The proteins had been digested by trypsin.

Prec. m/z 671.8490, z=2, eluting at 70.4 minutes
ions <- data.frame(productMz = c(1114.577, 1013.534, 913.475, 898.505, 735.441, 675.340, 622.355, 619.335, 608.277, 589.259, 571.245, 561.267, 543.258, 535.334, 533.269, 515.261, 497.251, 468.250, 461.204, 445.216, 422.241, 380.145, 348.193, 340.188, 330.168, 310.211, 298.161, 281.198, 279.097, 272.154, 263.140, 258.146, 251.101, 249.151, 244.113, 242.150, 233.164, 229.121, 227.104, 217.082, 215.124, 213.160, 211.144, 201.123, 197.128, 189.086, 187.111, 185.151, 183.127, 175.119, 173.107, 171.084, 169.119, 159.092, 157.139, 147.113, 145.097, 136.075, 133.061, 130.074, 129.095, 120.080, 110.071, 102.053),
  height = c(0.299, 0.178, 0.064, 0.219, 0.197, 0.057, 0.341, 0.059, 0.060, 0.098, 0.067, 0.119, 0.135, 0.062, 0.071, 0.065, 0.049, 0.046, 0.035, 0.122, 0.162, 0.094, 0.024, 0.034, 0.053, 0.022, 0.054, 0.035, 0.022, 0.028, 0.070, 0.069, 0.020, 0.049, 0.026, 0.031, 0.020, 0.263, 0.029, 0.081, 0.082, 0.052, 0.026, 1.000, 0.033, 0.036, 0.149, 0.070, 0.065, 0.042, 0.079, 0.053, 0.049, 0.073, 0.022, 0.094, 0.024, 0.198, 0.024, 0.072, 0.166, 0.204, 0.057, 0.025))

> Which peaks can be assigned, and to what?
y1 +K: 147.113
y3 +FQ: 422.241
y5 +SL: 622.355
y6 +I: 735.441
y7 +Y: 898.505
y8 +D: 1013.534
y9 +T: 1114.577
b2 +DI: 229.121
b3 +T: 330.168
y2-NH3: 258.146
a2: 201.123
internal-TD-CO: 189.086
internal-TD: 217.082
internal-DY: 279.097
internal-SLF: 348.193
internal-TDY: 380.145
imm(F): 120.080
imm(Y): 136.075

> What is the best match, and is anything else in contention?
DITDYISLFQK (very strong)